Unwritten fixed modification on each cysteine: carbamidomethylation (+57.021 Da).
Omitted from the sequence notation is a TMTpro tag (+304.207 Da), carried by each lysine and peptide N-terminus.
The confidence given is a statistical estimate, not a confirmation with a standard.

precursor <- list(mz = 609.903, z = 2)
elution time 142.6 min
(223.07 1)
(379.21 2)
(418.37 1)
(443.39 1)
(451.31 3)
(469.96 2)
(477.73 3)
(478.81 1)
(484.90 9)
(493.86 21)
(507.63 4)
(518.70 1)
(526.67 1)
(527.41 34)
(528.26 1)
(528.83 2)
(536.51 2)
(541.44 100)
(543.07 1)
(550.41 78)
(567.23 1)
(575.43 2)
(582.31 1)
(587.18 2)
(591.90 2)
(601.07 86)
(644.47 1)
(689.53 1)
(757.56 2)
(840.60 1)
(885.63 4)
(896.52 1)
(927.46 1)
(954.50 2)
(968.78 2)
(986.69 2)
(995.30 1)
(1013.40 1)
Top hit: ILLLQTLT (confidence 0.99)
Modifications: only the fixed ones
Monoisotopic mass: 1217.7920 Da
Explained intensity: 24%
Protein: Integrator complex subunit 10 (Ints10, Q8K2A7)
Taxon: Mus musculus
Precursor neutral mass: 1217.791 Da
Residues whose order the peaks leave open: I1-L4, T6-T8
Peak identities: 757.56 b4, 885.63 b5 +Q, 601.07 precursor-H2O^2

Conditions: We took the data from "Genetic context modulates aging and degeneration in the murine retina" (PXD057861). The sample comes from Mus musculus. The sample: material: retina; mixed conditions: nine mouse strains at 4, 12 and 18 months, both sexes, plus pooled carrier channel. Cleaved with trypsin. Fragmentation: CID; instrument: Orbitrap Eclipse. Fragments were measured at unit resolution, so match them within 0.5 m/z.